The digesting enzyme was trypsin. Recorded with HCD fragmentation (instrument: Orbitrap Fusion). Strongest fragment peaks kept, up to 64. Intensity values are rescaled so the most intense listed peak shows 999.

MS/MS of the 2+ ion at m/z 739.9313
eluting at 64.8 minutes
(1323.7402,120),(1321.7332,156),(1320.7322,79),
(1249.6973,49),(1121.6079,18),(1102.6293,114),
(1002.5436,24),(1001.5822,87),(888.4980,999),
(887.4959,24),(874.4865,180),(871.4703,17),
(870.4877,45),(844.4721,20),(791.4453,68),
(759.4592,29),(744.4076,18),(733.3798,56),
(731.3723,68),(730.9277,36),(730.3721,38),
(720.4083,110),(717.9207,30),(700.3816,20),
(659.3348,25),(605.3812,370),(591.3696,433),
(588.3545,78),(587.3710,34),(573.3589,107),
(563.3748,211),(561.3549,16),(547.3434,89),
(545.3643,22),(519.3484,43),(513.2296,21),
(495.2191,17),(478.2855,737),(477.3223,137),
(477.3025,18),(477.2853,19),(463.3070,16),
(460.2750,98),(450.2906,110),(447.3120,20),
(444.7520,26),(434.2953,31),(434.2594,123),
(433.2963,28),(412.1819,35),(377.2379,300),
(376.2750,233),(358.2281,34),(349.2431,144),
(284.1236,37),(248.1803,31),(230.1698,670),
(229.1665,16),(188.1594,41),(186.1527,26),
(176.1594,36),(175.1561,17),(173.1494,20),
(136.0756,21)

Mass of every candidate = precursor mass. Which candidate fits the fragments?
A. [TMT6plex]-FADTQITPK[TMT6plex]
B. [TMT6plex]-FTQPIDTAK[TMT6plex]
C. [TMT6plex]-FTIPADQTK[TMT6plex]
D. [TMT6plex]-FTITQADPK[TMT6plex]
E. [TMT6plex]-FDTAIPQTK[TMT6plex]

Select C ([TMT6plex]-FTIPADQTK[TMT6plex]). Matched b and y ions by option: 3 for A, 6 for B, 15 for C, 9 for D and 7 for E.

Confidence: high, 99%
Interpreted peaks: 376.2750: y1+ +K[TMT6plex], 477.3223: y2+ +T, 605.3812: y3+ +Q, 720.4083: y4+ +D, 791.4453: y5+ +A, 888.4980: y6+ +P, 444.7520: y6++, 1001.5822: y7+ +I, 1102.6293: y8+ +T, 377.2379: b1+ +[TMT6plex]-F, 478.2855: b2+ +T, 591.3696: b3+ +I, 759.4592: b5+ +PA, 874.4865: b6+ +D, 1002.5436: b7+ +Q, 587.3710: y3-H2O+, 588.3545: y3-NH3+, 870.4877: y6-H2O+, 871.4703: y6-NH3+, 460.2750: b2-H2O+, 573.3589: b3-H2O+, 349.2431: a1+, 450.2906: a2+, 563.3748: a3+, 730.9277: parent-H2O++, 284.1236: int(PAD), 412.1819: int(PADQ), 513.2296: int(PADQT), 230.1698: cleaved tag